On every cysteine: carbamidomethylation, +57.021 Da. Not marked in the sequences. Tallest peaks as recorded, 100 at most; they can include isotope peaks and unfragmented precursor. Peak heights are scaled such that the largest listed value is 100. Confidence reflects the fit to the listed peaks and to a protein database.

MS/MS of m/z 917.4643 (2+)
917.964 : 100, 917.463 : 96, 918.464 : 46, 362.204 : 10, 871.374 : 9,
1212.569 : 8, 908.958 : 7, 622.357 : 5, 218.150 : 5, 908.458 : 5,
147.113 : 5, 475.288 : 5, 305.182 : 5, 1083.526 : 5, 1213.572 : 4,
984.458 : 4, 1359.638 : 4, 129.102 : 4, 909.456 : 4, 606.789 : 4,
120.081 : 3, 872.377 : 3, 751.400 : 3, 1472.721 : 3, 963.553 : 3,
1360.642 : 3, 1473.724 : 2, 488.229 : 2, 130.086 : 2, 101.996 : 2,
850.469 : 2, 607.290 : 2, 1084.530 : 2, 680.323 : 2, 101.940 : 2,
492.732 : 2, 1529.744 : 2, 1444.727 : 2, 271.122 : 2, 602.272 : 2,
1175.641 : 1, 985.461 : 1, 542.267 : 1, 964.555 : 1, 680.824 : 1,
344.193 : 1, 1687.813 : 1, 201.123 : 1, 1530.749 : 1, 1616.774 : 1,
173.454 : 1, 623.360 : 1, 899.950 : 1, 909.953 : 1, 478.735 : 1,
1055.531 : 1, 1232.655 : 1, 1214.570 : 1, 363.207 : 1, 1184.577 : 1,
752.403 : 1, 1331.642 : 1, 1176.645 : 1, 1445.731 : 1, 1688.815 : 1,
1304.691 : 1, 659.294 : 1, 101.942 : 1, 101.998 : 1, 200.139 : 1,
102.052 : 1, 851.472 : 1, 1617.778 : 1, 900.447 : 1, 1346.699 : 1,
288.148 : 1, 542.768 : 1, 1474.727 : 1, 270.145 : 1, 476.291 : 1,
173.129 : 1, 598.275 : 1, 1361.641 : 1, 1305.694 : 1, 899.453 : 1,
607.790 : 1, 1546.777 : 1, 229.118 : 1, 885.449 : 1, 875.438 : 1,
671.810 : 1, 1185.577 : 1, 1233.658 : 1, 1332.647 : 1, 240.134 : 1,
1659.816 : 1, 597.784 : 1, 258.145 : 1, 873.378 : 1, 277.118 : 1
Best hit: MRAENGPDIVEFLGSAK (confidence 99%)
Theoretical neutral mass: 1832.9091 Da
Error: +2.7 ppm
Matched intensity: 96%
Bond coverage: 13 of 16
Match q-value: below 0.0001
Protein: Formate dehydrogenase, catalytic subunit alpha FdhA (fdhA3, A0AA86AQU3)
Protein positions: 143-159
Species: Sulfurospirillum multivorans
Residues the ladder does not order: M1-R2, A3-E4, P7-D8
What each peak is: 120.08 [immonium F], 129.10 [y1-H2O], 130.09 [y1-NH3], 147.11 [y1], 200.14 [y2-H2O], 201.12 [y2-NH3], 218.15 [y2], 229.12 [DI internal], 240.13 [LGS-H2O internal], 258.15 [LGS internal], 271.12 [b2-NH3], 277.12 [EF internal], 288.15 [b2], 305.18 [y3], 344.19 [y4-H2O], 362.20 [y4], 363.21 [y4+i], 475.29 [y5], 476.29 [y5+i], 488.23 [b4], 492.73 [b9(2+)], 542.27 [b10(2+)], 542.77 [b10(2+)+i], 597.78 [b11-H2O(2+)], 598.28 [b11-NH3(2+)], 602.27 [b5], 606.79 [b11(2+)], 607.29 [b11(2+)+i], 607.79 [b11(2+)+2i], 622.36 [y6], 623.36 [y6+i], 659.29 [b6], 671.81 [b12-NH3(2+)], 680.32 [b12(2+)], 680.82 [b12(2+)+i], 751.40 [y7], 752.40 [y7+i], 850.47 [y8], 851.47 [y8+i], 871.37 [b8], 872.38 [b8+i], 873.38 [b8+2i], 908.46 [precursor-H2O(2+)], 908.96 [precursor-NH3(2+)], 909.46 [precursor-NH3(2+)+i], 909.95 [precursor-NH3(2+)+2i], 917.46 [precursor(2+)], 917.96 [precursor(2+)+i], 918.46 [precursor(2+)+2i], 963.55 [y9], 964.56 [y9+i], 984.46 [b9], 985.46 [b9+i], 1055.53 [a10], 1083.53 [b10], 1084.53 [b10+i], 1175.64 [y11], 1176.65 [y11+i], 1184.58 [a11], 1185.58 [a11+i], 1212.57 [b11], 1213.57 [b11+i], 1214.57 [b11+2i], 1232.66 [y12], 1233.66 [y12+i], 1331.64 [a12], 1332.65 [a12+i], 1346.70 [y13], 1359.64 [b12], 1360.64 [b12+i], 1361.64 [b12+2i], 1444.73 [a13], 1445.73 [a13+i], 1472.72 [b13], 1473.72 [b13+i], 1474.73 [b13+2i], 1529.74 [b14], 1530.75 [b14+i], 1546.78 [y15], 1616.77 [b15], 1617.78 [b15+i], 1659.82 [a16], 1687.81 [b16], 1688.82 [b16+i]

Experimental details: The study covers Sulfurospirillum multivorans and Sulfurospirillum cavolei NBRC 109482. Experimental condition: material: cells; extract: crude extract, short SDS gel cleanup. Digestion enzyme: trypsin. Measured on Orbitrap Fusion (HCD).